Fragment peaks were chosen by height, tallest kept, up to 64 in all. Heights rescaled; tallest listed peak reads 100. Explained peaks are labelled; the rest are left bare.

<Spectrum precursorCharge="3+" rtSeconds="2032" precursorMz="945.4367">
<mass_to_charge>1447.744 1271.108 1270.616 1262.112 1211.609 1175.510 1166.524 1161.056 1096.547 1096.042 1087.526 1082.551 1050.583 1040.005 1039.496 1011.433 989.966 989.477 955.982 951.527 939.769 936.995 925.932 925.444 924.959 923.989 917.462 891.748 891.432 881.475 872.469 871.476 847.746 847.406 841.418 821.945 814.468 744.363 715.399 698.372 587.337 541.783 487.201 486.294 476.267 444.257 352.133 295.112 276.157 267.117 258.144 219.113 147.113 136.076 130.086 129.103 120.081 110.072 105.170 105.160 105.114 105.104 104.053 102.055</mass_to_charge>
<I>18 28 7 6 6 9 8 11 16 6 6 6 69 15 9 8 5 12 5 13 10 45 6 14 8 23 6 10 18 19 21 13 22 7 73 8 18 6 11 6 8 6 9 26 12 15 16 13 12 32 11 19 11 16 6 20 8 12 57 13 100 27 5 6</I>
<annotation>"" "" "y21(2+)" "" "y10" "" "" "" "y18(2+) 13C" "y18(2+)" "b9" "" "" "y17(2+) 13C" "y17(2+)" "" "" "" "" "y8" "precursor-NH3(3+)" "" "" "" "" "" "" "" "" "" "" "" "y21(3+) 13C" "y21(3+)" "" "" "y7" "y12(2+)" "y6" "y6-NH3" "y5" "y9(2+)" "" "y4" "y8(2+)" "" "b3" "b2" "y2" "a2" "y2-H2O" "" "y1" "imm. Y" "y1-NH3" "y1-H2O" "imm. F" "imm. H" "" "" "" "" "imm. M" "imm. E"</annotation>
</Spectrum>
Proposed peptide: YMGYELTKTMEFEEMHVQTPLEK
Confidence: 90%
PTMs: none
Monoisotopic mass: 2833.3013 Da
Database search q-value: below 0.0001
Precursor neutral mass: 2833.288 Da

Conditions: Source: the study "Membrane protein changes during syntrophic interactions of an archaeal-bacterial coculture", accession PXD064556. The study's record names Nitratidesulfovibrio vulgaris str. Hildenborough and Methanococcus maripaludis S2. Conditions of this sample: treatment: monoculture; material: whole cells; medium: CCMA medium, anaerobic, 37 °C; time: stationary phase. Proteins were proteolysed with trypsin. Precursors were fragmented using HCD; instrument: Orbitrap Exploris 480.